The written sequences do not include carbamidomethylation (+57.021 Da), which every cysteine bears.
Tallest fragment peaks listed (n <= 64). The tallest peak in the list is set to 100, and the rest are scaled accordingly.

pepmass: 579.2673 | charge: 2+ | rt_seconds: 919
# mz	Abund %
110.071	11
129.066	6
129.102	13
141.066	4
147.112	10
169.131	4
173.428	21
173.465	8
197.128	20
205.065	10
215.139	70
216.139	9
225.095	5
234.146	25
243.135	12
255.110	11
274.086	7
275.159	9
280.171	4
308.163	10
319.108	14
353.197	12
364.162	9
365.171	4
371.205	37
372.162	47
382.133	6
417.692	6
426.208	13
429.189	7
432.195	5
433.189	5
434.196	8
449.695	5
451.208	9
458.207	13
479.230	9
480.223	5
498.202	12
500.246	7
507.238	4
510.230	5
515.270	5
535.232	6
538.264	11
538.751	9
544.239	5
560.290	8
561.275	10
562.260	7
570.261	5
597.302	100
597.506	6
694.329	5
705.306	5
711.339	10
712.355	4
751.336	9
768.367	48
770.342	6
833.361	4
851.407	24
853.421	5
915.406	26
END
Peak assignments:
147.112  y1+
234.146  y2+
371.205  y3+
500.246  y4+
597.302  y5+
711.339  y6+
768.367  y7+
915.406  y8+
458.207  y8++
243.135  b2+
129.102  y1-H2O+
353.197  y3-H2O+
694.329  y6-NH3+
751.336  y7-NH3+
851.407  y8-CH4SO+
426.208  y8-CH4SO++
449.695  y8-NH3++
372.162  b3-H2O+
215.139  a2+
570.261  precursor-H2O++
205.065  internal M[Oxidation]G
319.108  internal M[Oxidation]GN
364.162  internal PEH
432.195  internal IM[Oxidation]GN
110.071  imm(H)
Candidate peptides:
1. EIM[Oxidation]GNPEHSK (0.99)
Chemical formula: C47H76N14O18S
Calculated monoisotopic mass: 1156.5183 Da
Mass error: +1.5 ppm
Matched intensity: 65%
Backbone bonds with an ion: 8 of 9
Species: Fusobacterium nucleatum
Neutral mass: 1156.520 Da

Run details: Derived from Fusobacterium nucleatum subsp. nucleatum ATCC 23726. Sample conditions: strain: ATCC 23726. Cleavage enzyme: trypsin. For these measurements the instrument was Orbitrap Fusion and fragmentation was done by HCD.